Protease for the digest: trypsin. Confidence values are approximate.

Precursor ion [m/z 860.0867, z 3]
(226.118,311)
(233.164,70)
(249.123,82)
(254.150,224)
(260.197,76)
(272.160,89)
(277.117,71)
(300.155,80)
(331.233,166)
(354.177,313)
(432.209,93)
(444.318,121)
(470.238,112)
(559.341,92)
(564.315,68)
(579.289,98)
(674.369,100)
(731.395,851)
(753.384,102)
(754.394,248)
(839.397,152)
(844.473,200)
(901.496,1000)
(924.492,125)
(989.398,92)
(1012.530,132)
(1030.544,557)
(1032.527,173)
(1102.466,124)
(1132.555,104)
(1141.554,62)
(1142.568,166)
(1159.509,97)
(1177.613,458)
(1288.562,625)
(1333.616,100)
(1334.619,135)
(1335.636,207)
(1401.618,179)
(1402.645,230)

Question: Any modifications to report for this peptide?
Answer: None to report.

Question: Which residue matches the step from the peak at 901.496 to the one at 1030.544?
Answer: Subtraction gives 129.048, which matches the residue mass of glutamate (E) (129.043).

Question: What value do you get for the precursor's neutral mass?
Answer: 2577.238 Da, the result of (m/z minus 1.00728) times 3.

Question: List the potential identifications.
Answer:
* SKTDPTDDELGELFEGIGDDIAIK	99%

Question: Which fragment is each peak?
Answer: 249.123 -> FE-CO internal | 260.197 -> y2 | 277.117 -> FE internal | 300.155 -> b3-NH3 | 331.233 -> y3 | 432.209 -> b4 | 444.318 -> y4 | 559.341 -> y5 | 674.369 -> y6 | 731.395 -> y7 | 844.473 -> y8 | 901.496 -> y9 | 989.398 -> b9 | 1012.530 -> y10-H2O | 1030.544 -> y10 | 1159.509 -> b11 | 1177.613 -> y11 | 1288.562 -> b12 | 1401.618 -> b13

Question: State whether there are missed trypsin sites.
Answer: 1, located after K2.